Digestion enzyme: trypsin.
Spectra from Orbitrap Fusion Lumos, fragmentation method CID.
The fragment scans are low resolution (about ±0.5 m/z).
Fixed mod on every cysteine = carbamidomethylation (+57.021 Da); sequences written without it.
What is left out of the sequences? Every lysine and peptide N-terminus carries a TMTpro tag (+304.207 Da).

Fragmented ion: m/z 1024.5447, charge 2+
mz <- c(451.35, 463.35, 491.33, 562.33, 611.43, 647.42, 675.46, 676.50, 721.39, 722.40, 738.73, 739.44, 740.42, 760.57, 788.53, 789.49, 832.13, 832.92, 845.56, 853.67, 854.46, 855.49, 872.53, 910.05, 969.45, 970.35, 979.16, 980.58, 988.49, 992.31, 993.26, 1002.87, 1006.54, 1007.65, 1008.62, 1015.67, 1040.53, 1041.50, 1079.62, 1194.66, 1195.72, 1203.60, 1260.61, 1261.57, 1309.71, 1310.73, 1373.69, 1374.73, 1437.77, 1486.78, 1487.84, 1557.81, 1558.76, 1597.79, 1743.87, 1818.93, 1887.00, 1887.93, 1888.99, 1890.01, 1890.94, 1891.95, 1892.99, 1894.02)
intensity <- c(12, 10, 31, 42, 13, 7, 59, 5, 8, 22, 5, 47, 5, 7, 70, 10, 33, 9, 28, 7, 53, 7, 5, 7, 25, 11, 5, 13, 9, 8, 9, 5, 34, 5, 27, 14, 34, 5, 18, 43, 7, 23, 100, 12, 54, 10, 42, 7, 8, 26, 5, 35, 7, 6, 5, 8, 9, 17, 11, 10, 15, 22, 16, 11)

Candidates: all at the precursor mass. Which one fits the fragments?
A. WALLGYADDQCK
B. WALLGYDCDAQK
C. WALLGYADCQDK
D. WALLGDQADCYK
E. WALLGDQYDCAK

Candidate A. Compare the matched b and y ions: 22 for A, 14 for B, 18 for C, 12 for D and 12 for E.

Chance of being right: 0.99
Ions assigned:
451.35: y1
463.35: a1
491.33: b1
562.33: b2
611.43: y2
647.42: a3
675.46: b3
676.50: b3 M+1
721.39: y3-18
722.40: y3-17
739.44: y3
740.42: y3 M+1
760.57: a4
788.53: b4
789.49: b4 M+1
845.56: b5
854.46: y4
855.49: y4 M+1
969.45: y5
970.35: y5 M+1
980.58: a6
1008.62: b6
1015.67: parent-18^2+
1040.53: y6
1041.50: y6 M+1
1079.62: b7
1194.66: b8
1195.72: b8 M+1
1203.60: y7
1260.61: y8
1261.57: y8 M+1
1309.71: b9
1310.73: b9 M+1
1373.69: y9
1374.73: y9 M+1
1437.77: b10
1486.78: y10
1487.84: y10 M+1
1557.81: y11
1558.76: y11 M+1
1597.79: b11